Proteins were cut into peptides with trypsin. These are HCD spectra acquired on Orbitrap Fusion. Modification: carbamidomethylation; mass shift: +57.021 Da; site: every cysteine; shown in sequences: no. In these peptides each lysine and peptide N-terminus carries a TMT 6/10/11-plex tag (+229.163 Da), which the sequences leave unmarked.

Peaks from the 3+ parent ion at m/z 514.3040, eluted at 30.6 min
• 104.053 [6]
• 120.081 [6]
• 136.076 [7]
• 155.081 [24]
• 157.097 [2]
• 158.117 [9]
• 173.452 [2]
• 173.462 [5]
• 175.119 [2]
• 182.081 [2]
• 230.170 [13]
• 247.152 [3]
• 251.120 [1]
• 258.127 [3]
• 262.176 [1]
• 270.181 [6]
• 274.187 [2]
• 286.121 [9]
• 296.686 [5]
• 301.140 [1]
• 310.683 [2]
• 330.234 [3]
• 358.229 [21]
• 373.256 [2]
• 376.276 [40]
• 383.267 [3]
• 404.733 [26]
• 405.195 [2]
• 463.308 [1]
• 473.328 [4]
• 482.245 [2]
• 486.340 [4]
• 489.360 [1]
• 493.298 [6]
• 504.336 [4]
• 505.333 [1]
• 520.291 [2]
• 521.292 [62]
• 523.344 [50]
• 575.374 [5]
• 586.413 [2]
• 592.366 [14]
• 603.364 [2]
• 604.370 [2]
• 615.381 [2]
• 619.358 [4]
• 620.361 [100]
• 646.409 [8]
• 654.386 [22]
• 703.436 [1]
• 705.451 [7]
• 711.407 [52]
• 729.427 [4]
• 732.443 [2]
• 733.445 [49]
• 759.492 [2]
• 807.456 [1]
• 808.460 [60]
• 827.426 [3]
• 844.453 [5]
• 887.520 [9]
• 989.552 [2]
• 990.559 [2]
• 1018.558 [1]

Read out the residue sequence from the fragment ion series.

In neutral form, the 3+ precursor at m/z 514.3040 has a mass of 1539.890 Da.

y ions read from the C-terminal end; the starting point is water plus a proton (19.018):
y1 376.276: +357.258 = K(+229.16)
y2 523.344: +147.068 = F
y3 654.386: +131.042 = M
y4 711.407: +57.021 = G
y5 808.460: +97.053 = P
What is left from the last y ion to MH+: 732.44 = a gap, not read here

b ladder, read from the N-terminal end, beginning with a proton (1.007):
b1 358.229: +357.222 = Q with the terminal +229.16
b2 521.292: +163.063 = Y
b3 620.361: +99.069 = V
b4 733.445: +113.084 = L/I
b6 887.520: +154.075 = possibly G + P
b7 1018.558: +131.038 = M
Between the last b ion and the whole peptide (MH+ - H2O): 504.33 = possibly F + K(+229.16)

Result: QYVIPGMFK, 1539.889 Da (calculated). Telling L from I takes more than these masses.

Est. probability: 0.99
Fragment assignments: 376.276 (y1), 523.344 (y2), 262.176 (y2^2), 654.386 (y3), 711.407 (y4), 808.460 (y5), 404.733 (y5^2), 358.229 (b1), 521.292 (b2), 620.361 (b3), 733.445 (b4), 887.520 (b6), 1018.558 (b7), 505.333 (y2-18), 330.234 (a1), 493.298 (a2), 592.366 (a3), 705.451 (a4), 990.559 (a7), 155.081 (int(PG)), 286.121 (int(PGM)), 104.053 (Imm-M), 120.081 (Imm-F), 136.076 (Imm-Y), 230.170 (tag ion)